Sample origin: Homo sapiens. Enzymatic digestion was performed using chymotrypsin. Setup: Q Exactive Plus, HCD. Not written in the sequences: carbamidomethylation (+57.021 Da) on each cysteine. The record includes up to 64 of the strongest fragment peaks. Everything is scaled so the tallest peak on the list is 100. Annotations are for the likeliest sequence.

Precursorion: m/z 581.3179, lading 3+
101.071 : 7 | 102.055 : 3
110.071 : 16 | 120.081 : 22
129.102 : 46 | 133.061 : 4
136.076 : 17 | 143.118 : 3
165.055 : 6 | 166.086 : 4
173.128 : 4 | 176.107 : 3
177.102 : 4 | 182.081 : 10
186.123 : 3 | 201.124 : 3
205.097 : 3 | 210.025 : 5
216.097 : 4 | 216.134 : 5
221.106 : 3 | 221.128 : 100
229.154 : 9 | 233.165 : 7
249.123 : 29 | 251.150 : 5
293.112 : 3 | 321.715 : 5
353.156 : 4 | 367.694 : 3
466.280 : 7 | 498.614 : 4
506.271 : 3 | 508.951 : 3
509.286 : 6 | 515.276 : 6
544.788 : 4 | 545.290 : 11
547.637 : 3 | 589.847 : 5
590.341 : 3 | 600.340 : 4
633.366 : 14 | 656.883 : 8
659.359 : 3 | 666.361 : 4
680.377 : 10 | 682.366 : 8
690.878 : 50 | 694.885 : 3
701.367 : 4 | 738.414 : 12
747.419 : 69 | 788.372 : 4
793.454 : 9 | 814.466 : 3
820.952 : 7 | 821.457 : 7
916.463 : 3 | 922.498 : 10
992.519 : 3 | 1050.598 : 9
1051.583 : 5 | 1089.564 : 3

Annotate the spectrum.
182.081 = y1+ +Y, 466.280 = y3+ +RK, 680.377 = y5+ +VD, 793.454 = y6+ +I, 922.498 = y7+ +E, 1050.598 = y8+ +K, 589.847 = y9++ +K, 633.366 = y10++ +S, 690.878 = y11++ +N[Deamidated], 747.419 = y12++ +L, 498.614 = y12+++, 820.952 = y13++ +F, 547.637 = y13+++, 249.123 = b2+ +TF, 682.366 = y11-NH3++, 738.414 = y12-H2O++, 221.128 = a2+, 216.134 = int SK, 102.055 = imm(E), 120.081 = imm(F), 136.076 = imm(Y), 821.457 = y13++ iso1

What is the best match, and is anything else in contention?
* TFLN[Deamidated]SKKEIVDRKY 99%